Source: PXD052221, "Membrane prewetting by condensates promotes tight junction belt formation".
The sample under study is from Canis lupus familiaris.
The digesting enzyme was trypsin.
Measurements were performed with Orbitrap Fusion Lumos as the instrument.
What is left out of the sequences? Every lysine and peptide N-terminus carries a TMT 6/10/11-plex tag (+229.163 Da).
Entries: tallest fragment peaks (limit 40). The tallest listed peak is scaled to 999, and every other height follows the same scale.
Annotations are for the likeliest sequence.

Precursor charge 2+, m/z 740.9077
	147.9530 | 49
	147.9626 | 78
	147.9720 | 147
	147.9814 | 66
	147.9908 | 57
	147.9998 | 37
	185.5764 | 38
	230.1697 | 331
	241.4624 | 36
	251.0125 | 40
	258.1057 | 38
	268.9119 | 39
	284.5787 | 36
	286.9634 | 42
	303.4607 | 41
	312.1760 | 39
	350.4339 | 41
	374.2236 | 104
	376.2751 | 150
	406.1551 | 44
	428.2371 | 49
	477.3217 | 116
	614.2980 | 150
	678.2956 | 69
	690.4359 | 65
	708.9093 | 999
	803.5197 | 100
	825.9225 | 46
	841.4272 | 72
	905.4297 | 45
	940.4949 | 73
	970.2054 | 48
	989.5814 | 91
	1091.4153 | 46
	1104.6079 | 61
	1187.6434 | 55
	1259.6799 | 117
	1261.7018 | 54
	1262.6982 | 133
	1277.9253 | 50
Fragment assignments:
y1 +K: 376.2751
y2 +T: 477.3217
y4 +NV: 690.4359
y5 +I: 803.5197
y7 +AD: 989.5814
y8 +D: 1104.6079
b4: 678.2956
b6 +IN: 905.4297
b2-CH4SO: 428.2371
b4-CH4SO: 614.2980
b6-CH4SO: 841.4272
b7-CH4SO: 940.4949
p-CH4SO 2+: 708.9093
cleaved tag: 230.1697
Possible sequences:
  M[+15.9949]DADINVTK: 0.99
Modifications: oxidation on M1
Molecular formula: C57[13C]8H111N13[15N]2O21S
Calculated monoisotopic mass: 1479.8009 Da
Precursor error: -0.0 ppm
Backbone bonds with an ion: 7 of 8
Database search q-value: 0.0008
Precursor neutral mass: 1479.801 Da